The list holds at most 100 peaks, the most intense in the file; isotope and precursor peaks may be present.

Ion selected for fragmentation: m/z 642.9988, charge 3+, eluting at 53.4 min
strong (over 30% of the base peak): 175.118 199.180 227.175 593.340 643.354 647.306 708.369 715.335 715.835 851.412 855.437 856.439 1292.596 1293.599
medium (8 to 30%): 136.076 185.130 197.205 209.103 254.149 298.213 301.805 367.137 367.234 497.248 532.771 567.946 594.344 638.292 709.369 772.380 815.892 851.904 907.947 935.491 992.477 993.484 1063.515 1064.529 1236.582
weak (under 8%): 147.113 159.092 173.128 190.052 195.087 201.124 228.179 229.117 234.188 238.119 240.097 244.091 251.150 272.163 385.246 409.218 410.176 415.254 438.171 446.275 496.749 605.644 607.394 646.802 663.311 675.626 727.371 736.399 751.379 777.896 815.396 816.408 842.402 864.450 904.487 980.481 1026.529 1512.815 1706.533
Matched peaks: 173.128 [int(SI-CO)]; 175.118 [y1]; 185.130 [int(LA)]; 195.087 [int(HG)]; 199.180 [a2]; 201.124 [int(SI)]; 209.103 [int(AH)]; 227.175 [b2]; 228.179 [b2 isotope]; 244.091 [int(GDA)]; 251.150 [int(IH)]; 298.213 [b3]; 367.137 [int(HGGD)]; 367.234 [b4-H2O]; 385.246 [b4]; 409.218 [int(ASIH)]; 446.275 [y4]; 496.749 [y8++]; 593.340 [y5]; 594.344 [y5 isotope]; 638.292 [y12-NH3++]; 646.802 [y12++]; 708.369 [y6]; 709.369 [y6 isotope]; 715.335 [y13++]; 815.396 [y15++]; 842.402 [y16-NH3++]; 855.437 [y7]; 856.439 [y7 isotope]; 864.450 [b9]; 935.491 [b10]; 992.477 [y8]; 1063.515 [y9]; 1292.596 [y12]; 1293.599 [y12 isotope]
Leading candidate: ILASIHGGDAHFDFSAIR [very strong, 99%]
Molecular formula: C87H131N25O25; Bond coverage: 12 of 17; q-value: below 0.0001; Protein match: Leukotriene A(4) hydrolase (SMACR_06601, A0A8S9A0U2); Organism: Sordaria macrospora; Residues the ladder does not order: G7-D9, S15-I17

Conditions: Biological source: Sordaria macrospora. Sample conditions: strain: R19027 (wild type); genotype: wild type; genome: PRJNA391581; material: mycelium; time: 7 days; medium: BMM liquid medium; method: trypsin digestion, pH 8. Protein digestion was performed with trypsin.